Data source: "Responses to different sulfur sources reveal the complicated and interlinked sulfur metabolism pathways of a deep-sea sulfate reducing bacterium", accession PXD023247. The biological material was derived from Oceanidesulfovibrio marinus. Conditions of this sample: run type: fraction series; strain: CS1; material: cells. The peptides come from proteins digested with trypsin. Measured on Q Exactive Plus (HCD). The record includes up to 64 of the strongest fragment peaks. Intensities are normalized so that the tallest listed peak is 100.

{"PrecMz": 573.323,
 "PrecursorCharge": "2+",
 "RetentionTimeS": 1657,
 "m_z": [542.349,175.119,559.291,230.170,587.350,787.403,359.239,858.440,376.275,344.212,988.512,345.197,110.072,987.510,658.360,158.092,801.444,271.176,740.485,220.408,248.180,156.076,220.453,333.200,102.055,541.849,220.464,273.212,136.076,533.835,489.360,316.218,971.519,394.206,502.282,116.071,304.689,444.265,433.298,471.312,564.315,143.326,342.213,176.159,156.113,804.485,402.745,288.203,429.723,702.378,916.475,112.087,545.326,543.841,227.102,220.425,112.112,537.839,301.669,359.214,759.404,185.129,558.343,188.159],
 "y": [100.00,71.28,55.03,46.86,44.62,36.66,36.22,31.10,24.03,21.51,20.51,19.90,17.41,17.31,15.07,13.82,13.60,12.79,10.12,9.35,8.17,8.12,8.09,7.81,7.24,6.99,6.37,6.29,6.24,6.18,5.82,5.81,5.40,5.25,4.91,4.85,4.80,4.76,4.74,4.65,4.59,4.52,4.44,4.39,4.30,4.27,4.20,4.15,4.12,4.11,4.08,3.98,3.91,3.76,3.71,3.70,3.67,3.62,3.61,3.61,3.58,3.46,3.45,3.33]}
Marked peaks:
175.119	y1
288.203	y2
359.239	y3
587.350	y5
702.378	y6
801.444	y7
345.197	b1
444.265	b2
559.291	b3
658.360	b4
787.403	b5
858.440	b6
971.519	b7
158.092	y1-NH3
271.176	y2-NH3
342.213	y3-NH3
759.404	a5
564.315	precursor-H2O++
185.129	internal AL
102.055	immonium E
112.087	immonium R-NH3
230.170	whole tag
Best match: [TMT6plex]-DVDVEALR (0.99)
Formula: C46[13C]4H85N12[15N]O17
Calculated monoisotopic mass: 1144.6291 Da
Matched intensity: 53%
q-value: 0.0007